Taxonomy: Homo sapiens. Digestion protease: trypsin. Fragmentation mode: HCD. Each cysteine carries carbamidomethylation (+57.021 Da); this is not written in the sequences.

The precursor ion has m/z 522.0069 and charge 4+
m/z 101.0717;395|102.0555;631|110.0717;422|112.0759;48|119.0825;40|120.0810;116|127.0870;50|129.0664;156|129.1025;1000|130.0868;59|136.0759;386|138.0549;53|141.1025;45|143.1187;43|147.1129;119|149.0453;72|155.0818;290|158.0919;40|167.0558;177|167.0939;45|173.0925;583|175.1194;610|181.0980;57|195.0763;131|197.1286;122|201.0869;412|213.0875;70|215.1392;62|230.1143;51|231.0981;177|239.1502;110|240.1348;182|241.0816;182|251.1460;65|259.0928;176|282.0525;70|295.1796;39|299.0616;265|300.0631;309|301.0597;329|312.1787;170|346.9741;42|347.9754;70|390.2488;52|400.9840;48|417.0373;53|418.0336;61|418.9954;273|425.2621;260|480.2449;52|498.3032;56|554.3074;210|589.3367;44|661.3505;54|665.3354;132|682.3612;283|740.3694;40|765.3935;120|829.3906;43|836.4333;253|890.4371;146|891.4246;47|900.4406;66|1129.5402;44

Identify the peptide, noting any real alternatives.
AEEEIQKQTQAM[+15.9949]QELHR
ID confidence: 99%
Next best: -

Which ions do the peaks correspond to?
{"immonium E": 102.0555, "y1": 175.1194, "a2": 173.0925, "immonium H": 110.0717, "b2": 201.0869, "immonium Q": 101.0717, "y5": 682.3612, "y3": 425.2621, "y7-64": 836.4333, "y4": 554.3074, "y2": 312.1787, "y5-17": 665.3354, "y7": 900.4406, "internal IQKQ": 498.3032, "y9": 1129.5402, "y6": 829.3906, "y1-17": 158.0919}

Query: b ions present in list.
b2.